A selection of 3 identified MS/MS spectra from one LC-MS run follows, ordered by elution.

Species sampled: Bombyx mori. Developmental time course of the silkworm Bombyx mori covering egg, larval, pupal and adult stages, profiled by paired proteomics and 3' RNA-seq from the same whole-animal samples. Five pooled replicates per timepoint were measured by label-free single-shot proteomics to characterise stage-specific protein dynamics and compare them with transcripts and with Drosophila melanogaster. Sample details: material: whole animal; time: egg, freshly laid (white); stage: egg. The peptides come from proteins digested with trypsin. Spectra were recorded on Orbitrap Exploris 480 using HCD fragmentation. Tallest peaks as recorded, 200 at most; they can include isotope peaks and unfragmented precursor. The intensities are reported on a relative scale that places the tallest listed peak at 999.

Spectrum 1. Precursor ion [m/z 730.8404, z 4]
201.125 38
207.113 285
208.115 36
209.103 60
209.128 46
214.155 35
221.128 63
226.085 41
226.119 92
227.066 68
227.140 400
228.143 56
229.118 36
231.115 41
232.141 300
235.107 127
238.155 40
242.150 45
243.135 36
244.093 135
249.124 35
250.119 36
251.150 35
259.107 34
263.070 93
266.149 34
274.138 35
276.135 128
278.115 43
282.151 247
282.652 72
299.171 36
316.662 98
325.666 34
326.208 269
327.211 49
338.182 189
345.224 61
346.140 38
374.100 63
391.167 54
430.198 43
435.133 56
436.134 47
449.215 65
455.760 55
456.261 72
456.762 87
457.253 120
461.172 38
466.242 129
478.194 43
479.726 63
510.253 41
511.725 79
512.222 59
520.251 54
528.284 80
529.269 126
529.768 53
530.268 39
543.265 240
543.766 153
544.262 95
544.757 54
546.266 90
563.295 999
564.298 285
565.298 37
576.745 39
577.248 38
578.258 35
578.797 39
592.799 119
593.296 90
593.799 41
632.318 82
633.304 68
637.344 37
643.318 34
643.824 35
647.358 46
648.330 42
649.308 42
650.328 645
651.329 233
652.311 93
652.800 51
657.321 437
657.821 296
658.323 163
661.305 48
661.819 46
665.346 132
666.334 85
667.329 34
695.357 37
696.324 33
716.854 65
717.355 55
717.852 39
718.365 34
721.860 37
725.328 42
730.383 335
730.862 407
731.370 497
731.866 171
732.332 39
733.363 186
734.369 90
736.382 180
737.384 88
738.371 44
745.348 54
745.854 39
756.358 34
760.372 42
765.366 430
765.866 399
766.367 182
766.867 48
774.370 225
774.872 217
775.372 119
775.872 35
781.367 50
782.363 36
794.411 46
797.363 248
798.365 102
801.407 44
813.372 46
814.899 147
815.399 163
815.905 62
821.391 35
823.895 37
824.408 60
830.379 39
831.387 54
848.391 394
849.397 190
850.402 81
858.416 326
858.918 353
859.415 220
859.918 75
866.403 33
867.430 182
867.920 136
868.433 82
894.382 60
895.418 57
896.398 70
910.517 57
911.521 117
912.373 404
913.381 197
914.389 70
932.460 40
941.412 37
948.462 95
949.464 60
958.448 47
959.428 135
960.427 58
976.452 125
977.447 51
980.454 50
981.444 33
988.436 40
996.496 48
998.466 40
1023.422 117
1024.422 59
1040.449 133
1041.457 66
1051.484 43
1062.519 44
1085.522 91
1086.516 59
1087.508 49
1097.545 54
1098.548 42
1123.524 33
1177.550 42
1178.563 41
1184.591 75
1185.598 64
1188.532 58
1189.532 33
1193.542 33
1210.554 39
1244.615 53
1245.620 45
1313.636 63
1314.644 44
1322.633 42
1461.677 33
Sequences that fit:
1. [+42.0106]-AIVMAHAPDHVEFSVSFQDM[+15.9949]SPQYR - 0.90
Theoretical neutral mass: 2919.3320 Da
Bonds covered: 17 of 24
Stretches of unproven order: A1-I2, P8-D9, F13-S14, V15-F17, Q18-D19, Y24-R25
Fragment assignments: int. VE-28 at 201.13; int. FS-28 at 207.11; int. FS-28 isotope at 208.12; int. AH at 209.10; b2-18 at 209.13; int. PQ at 226.12; b2 at 227.14; b2 isotope at 228.14; int. VE at 229.12; int. VM at 231.12; int. FS at 235.11; int. QD at 244.09; int. DM[+15.9949] at 263.07; int. SVS at 274.14; int. FQ at 276.14; y4^2 at 282.15; y4^2 isotope at 282.65; y5-18^2 at 316.66; y5^2 at 325.67; b3 at 326.21; b3 isotope at 327.21; y2 at 338.18; y3-17 at 449.22; b4 at 457.25; y3 at 466.24; int. SFQD at 478.19; y8-18^2 at 511.73; y8-18^2 isotope at 512.22; b5 at 528.28; b10^2 at 543.27; b10^2 isotope at 543.77; y4-17 at 546.27; y4 at 563.30; y4 isotope at 564.30; y4 2nd isotope at 565.30; int. PDHVE at 578.26; b11^2 at 592.80; b11^2 isotope at 593.30; b11^2 2nd isotope at 593.80; y5-18 at 632.32; y5-17 at 633.30; y5 at 650.33; y5 isotope at 651.33; b12^2 at 657.32; b12^2 isotope at 657.82; b12^2 2nd isotope at 658.32; b6 at 665.35; int. PDHVEF at 725.33; y6-64 at 733.36; y6-64 isotope at 734.37; b7 at 736.38; b7 isotope at 737.38; b14-18^2 at 765.37; b14-18^2 isotope at 765.87; b14-18^2 2nd isotope at 766.37; b14-18^2 3rd isotope at 766.87; b14^2 at 774.37; b14^2 isotope at 774.87; b14^2 2nd isotope at 775.37; b14^2 3rd isotope at 775.87; y6 at 797.36; y6 isotope at 798.37; b15-18^2 at 814.90; b15-18^2 isotope at 815.40; b15-18^2 2nd isotope at 815.91; y7-64 at 848.39; y7-64 isotope at 849.40; y7-64 2nd isotope at 850.40; b16-18^2 at 858.42; b16-18^2 isotope at 858.92; b16-18^2 2nd isotope at 859.42; b16-18^2 3rd isotope at 859.92; y7-18 at 894.38; b9 at 948.46; b9 isotope at 949.46; y8-64 at 976.45; y8-17 at 1023.42; y8-17 isotope at 1024.42; y8 at 1040.45; y8 isotope at 1041.46; b10 at 1085.52; b10 isotope at 1086.52; y9-64 at 1123.52; b11 at 1184.59; b11 isotope at 1185.60; y20-17^2 at 1188.53; y10-64 at 1210.55; b12 at 1313.64; b12 isotope at 1314.64

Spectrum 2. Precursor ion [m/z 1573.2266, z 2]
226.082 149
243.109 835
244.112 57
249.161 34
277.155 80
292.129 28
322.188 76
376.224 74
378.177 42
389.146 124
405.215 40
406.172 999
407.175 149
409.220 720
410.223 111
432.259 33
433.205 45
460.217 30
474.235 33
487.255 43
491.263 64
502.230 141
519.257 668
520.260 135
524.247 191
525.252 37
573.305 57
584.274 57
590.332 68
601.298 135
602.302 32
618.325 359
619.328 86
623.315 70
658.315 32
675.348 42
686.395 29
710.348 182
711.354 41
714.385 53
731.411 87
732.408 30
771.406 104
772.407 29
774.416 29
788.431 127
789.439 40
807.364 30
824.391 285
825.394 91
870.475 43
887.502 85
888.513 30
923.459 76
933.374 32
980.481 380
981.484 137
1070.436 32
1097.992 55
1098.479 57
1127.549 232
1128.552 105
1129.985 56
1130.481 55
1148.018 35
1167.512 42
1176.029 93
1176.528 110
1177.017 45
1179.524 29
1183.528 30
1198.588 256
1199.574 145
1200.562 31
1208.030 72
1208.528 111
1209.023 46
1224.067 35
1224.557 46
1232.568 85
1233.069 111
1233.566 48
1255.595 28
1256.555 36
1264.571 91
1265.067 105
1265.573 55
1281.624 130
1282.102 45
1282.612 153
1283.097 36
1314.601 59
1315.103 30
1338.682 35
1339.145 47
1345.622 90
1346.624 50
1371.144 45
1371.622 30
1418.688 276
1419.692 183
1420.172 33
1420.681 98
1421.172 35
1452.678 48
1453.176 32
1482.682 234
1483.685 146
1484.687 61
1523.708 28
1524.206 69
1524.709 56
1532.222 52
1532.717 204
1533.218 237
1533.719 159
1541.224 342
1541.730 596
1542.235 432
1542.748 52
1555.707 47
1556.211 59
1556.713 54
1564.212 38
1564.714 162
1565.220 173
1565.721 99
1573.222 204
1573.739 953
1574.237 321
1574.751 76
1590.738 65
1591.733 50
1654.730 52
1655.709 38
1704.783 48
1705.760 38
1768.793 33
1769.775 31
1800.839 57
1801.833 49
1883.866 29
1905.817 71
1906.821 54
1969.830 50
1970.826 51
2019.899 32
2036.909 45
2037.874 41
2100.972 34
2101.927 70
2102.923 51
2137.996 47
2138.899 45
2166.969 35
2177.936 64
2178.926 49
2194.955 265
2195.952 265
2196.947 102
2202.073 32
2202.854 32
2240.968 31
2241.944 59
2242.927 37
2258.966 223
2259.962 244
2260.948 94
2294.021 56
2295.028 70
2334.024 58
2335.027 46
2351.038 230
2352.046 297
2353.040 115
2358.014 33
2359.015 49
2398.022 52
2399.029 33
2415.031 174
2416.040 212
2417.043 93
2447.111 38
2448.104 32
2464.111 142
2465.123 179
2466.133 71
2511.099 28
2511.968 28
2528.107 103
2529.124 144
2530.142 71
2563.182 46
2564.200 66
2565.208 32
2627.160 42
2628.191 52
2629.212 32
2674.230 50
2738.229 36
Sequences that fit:
1. NQYLVLGVGTNW[+31.9898]NGDHM[+15.9949]AFGVNSVDSFR - 0.85
Theoretical neutral mass: 3144.4359 Da
Bonds covered: 20 of 27
Stretches of unproven order: N1-Q2, G9-N13, G14-D15, F27-R28
Fragment assignments: b2-17 at 226.08; b2 at 243.11; b2 isotope at 244.11; int. YL-28 at 249.16; int. YL at 277.16; int. QY at 292.13; y2 at 322.19; int. YLV at 376.22; a3 at 378.18; b3-17 at 389.15; int. QYL at 405.22; b3 at 406.17; b3 isotope at 407.18; y3 at 409.22; y3 isotope at 410.22; a4 at 491.26; b4-17 at 502.23; b4 at 519.26; b4 isotope at 520.26; y4 at 524.25; y4 isotope at 525.25; a5 at 590.33; b5-17 at 601.30; b5-17 isotope at 602.30; b5 at 618.33; b5 isotope at 619.33; y5 at 623.32; y6 at 710.35; y6 isotope at 711.35; b6-17 at 714.39; b6 at 731.41; b6 isotope at 732.41; b7-17 at 771.41; b7-17 isotope at 772.41; b7 at 788.43; b7 isotope at 789.44; y7-17 at 807.36; y7 at 824.39; y7 isotope at 825.39; b8-17 at 870.48; b8 at 887.50; b8 isotope at 888.51; y8 at 923.46; y9 at 980.48; y9 isotope at 981.48; y10 at 1127.55; y10 isotope at 1128.55; y20^2 at 1129.99; y20^2 isotope at 1130.48; y22-64^2 at 1176.03; y22-64^2 isotope at 1176.53; y21^2 at 1179.52; y11 at 1198.59; y22^2 at 1208.03; y22^2 isotope at 1208.53; y22^2 2nd isotope at 1209.02; y23-64^2 at 1232.57; y23-64^2 isotope at 1233.07; y23-64^2 2nd isotope at 1233.57; y23^2 at 1264.57; y23^2 isotope at 1265.07; y23^2 2nd isotope at 1265.57; y12-64 at 1281.62; y12 at 1345.62; y12 isotope at 1346.62; y13-64 at 1418.69; y13-64 isotope at 1419.69; y13 at 1482.68; y13 isotope at 1483.69; y13 2nd isotope at 1484.69; y14-64 at 1533.72; precursor-64^2 at 1541.22; precursor-64^2 isotope at 1541.73; precursor-64^2 2nd isotope at 1542.24; precursor-64^2 3rd isotope at 1542.75; precursor-18^2 at 1564.21; precursor-17^2 at 1564.71; precursor-17^2 isotope at 1565.22; precursor-17^2 2nd isotope at 1565.72; precursor^2 at 1573.22; y15-64 at 1590.74; y15-64 isotope at 1591.73; y15 at 1654.73; y16-64 at 1704.78; b16 at 1800.84; b16 isotope at 1801.83; b17-64 at 1883.87; y17-17 at 1969.83; y17-17 isotope at 1970.83; y20-64 at 2194.96; y20-64 isotope at 2195.95; y20-64 2nd isotope at 2196.95; y20-17 at 2241.94; y20 at 2258.97; y20 isotope at 2259.96; y20 2nd isotope at 2260.95; y21-64 at 2294.02; y21-64 isotope at 2295.03; y22-64 at 2351.04; y22-64 isotope at 2352.05; y22-64 2nd isotope at 2353.04; y21 at 2358.01; y21 isotope at 2359.02; y22-17 at 2398.02; y22-17 isotope at 2399.03; y22 at 2415.03; y22 isotope at 2416.04; y22 2nd isotope at 2417.04; y23-17 at 2511.10

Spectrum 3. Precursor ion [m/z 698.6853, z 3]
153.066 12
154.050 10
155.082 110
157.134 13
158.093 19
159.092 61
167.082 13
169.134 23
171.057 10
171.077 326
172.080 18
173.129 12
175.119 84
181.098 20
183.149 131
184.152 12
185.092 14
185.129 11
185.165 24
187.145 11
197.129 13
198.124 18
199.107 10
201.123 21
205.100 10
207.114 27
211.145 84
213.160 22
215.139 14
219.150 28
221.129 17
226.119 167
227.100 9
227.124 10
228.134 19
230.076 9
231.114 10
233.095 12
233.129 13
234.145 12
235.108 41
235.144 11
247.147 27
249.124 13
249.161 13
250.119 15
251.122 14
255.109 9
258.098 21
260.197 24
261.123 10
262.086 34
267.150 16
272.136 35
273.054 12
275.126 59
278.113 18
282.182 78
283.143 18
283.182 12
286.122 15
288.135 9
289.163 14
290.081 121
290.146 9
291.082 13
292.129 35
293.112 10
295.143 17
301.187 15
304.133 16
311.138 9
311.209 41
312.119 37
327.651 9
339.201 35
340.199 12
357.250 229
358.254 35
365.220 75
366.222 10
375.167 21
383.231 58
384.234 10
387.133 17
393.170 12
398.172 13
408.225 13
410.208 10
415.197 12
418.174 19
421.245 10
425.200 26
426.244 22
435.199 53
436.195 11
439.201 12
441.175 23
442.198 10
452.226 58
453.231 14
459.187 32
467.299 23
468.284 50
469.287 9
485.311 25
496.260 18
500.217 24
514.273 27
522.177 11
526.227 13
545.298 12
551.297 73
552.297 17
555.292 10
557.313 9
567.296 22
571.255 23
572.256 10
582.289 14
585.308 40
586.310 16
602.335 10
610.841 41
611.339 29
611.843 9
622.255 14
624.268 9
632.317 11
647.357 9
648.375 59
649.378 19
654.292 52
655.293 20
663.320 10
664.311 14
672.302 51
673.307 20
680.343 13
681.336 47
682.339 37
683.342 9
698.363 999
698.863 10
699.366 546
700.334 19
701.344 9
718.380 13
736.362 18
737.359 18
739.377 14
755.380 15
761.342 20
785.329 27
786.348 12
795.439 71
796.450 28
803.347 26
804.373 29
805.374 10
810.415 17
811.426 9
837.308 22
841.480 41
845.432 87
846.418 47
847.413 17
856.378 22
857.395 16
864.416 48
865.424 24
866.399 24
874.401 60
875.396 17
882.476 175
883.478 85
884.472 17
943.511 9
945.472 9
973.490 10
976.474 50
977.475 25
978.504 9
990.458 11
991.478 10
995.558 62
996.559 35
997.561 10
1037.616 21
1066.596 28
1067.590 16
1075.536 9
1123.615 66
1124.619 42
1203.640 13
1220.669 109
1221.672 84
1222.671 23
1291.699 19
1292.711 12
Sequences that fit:
1. [+43.0058]-DMPIATMAPGALSFYQPLK - 0.85
Theoretical neutral mass: 2093.0326 Da
Bonds covered: 16 of 18
Stretches of unproven order: D1-M2, L18-K19
Fragment assignments: int. APG at 226.12; int. APG isotope at 227.12; y2 at 260.20; a2 at 262.09; int. PIA at 282.18; int. PIA isotope at 283.18; int. ATM-18 at 286.12; b2 at 290.08; b2 isotope at 291.08; int. ATM at 304.13; int. QPL at 339.20; y3 at 357.25; y3 isotope at 358.25; int. PIAT at 383.23; int. PIAT isotope at 384.23; b3 at 387.13; int. SFY at 398.17; int. FYQ at 439.20; y4-18 at 467.30; y4-17 at 468.28; y4-17 isotope at 469.29; y4 at 485.31; b4 at 500.22; int. PIATM at 514.27; int. SFYQ at 526.23; b5 at 571.26; b5 isotope at 572.26; int. PIATMA at 585.31; int. PIATMA isotope at 586.31; y11^2 at 610.84; y11^2 isotope at 611.34; y11^2 2nd isotope at 611.84; y5 at 648.38; y5 isotope at 649.38; b6-18 at 654.29; b6-18 isotope at 655.29; b6 at 672.30; b6 isotope at 673.31; b7-18 at 785.33; y6 at 795.44; b7 at 803.35; b8-18 at 856.38; y7 at 882.48; y7 isotope at 883.48; y8 at 995.56; y8 isotope at 996.56; y8 2nd isotope at 997.56; y9 at 1066.60; y9 isotope at 1067.59; y10 at 1123.62; y10 isotope at 1124.62; y11-17 at 1203.64; y11 at 1220.67; y11 isotope at 1221.67; y11 2nd isotope at 1222.67; y12 at 1291.70; y12 isotope at 1292.71